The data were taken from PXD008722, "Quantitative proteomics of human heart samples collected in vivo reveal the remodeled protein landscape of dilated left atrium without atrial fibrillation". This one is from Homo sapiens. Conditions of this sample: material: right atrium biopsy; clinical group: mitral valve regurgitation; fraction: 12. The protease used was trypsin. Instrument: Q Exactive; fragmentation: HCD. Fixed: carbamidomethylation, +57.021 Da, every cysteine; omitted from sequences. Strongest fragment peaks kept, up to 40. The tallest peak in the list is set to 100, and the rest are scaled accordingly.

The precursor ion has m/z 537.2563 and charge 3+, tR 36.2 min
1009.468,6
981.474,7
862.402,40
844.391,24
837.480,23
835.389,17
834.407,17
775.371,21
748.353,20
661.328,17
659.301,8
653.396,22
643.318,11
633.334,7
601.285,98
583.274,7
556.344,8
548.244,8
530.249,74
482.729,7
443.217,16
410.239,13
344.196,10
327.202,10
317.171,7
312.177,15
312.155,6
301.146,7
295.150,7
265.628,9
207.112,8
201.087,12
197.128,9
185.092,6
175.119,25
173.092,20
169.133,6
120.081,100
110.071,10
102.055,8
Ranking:
1) EDRFLNSFASMHR (99%)
Chemical formula: C69H104N22O21S; Mass error: +0.2 ppm; Intensity explained: 77%; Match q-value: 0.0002; Protein's organism: Homo sapiens; Neutral mass: 1608.747 Da; Order taken from the database: E1-F4
Marked peaks: a1+ (102.055) | immonium H (110.071) | immonium F (120.081) | y1+ (175.119) | y4++ (265.628) | y2-NH3+ (295.150) | y5++ (301.146) | y2+ (312.177) | y3+ (443.217) | y4+ (530.249) | b4+ (548.244) | y5-H2O+ (583.274) | y5+ (601.285) | a5+ (633.334) | b5-H2O+ (643.318) | b5+ (661.328) | y6+ (748.353) | b6+ (775.371) | a7+ (834.407) | y7+ (835.389) | b7-H2O+ (844.391) | b7+ (862.402) | a8+ (981.474) | b8+ (1009.468)
Probable co-eluting peptide: AEDPVFLPSPPSKPK (3+), giving b2+ (201.087) | y5+ (556.344) | y6+ (653.396) | b6+ (659.301) | y8+ (837.480)